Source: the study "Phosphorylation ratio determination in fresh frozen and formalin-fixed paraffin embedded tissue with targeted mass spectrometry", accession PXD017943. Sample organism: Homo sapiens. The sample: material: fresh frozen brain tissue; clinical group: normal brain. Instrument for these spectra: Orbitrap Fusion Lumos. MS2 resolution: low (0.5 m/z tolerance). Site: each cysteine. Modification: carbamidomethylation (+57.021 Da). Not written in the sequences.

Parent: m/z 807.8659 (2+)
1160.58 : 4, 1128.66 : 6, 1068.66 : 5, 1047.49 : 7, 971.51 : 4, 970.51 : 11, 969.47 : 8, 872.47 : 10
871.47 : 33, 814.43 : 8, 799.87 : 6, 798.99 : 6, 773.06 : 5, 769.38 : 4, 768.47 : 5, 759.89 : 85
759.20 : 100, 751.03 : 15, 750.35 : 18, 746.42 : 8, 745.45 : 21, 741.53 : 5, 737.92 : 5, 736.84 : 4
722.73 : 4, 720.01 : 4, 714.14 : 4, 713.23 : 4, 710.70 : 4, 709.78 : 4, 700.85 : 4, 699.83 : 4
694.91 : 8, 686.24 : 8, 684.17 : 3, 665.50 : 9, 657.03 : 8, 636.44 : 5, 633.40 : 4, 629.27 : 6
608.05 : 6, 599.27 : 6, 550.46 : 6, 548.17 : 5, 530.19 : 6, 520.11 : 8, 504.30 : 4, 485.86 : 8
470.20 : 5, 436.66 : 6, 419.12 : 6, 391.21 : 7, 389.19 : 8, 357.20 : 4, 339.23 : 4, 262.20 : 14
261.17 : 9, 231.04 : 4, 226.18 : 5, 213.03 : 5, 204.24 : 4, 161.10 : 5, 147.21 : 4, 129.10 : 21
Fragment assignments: 147.21 y1+; 204.24 y2+; 261.17 y3+; 389.19 y4+; 504.30 y5+; 633.40 y6+; 357.20 b3+; 470.20 b4+; 686.24 b6+; 129.10 y1-H2O+; 1047.49 y10-H3PO4+; 1160.58 y11-H3PO4+; 339.23 b3-H2O+; 1128.66 b10-H3PO4+; 759.20 precursor-H3PO4++
Possible peptides:
#1 KVELSES(+79.97)EEDKGGK (confidence 80%)
#2 KVELS(+79.97)ESEEDKGGK (confidence 20%)
Observed mass: 1613.717 Da